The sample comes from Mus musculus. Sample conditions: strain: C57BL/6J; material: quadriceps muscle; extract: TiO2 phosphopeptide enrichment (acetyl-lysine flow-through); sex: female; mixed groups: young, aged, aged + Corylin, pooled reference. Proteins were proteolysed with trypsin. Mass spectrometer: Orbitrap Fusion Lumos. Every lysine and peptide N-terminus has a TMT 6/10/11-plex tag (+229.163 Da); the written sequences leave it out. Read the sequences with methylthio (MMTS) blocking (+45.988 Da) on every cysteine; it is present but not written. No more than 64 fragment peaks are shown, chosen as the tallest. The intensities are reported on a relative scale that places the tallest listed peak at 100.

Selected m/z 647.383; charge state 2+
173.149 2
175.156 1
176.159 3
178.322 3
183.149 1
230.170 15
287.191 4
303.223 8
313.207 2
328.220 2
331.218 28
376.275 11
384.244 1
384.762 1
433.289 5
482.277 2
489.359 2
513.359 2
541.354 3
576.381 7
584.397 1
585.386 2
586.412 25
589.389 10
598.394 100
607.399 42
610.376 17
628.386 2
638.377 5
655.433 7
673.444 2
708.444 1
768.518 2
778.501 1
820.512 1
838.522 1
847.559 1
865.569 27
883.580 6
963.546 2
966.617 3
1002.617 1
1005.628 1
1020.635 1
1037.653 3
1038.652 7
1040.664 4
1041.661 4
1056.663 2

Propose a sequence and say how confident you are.
#1 TPIS(ph)PLK 0.99

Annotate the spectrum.
| m/z | ion |
|---|---|
| 230.17 | cleaved tag |
| 303.22 | a1 |
| 328.22 | y4-H3PO4(2+) |
| 331.22 | b1 |
| 376.28 | y1 |
| 384.76 | y5-H3PO4(2+) |
| 433.29 | y6-H3PO4(2+) |
| 482.28 | y6(2+) |
| 489.36 | y2 |
| 513.36 | a3 |
| 541.35 | b3 |
| 586.41 | y3 |
| 598.39 | prec-H3PO4(2+) |
| 610.38 | b4-H3PO4 |
| 638.38 | prec-H2O(2+) |
| 655.43 | y4-H3PO4 |
| 768.52 | y5-H3PO4 |
| 820.51 | b6-H3PO4 |
| 865.57 | y6-H3PO4 |
| 963.55 | y6 |

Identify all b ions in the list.
b1 and b3.

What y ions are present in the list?
y1, y2, y3 and y6.

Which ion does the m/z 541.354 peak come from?
m/z 541.354 is assigned as b3, that is, the first 3 residues (TPI), charge 1+.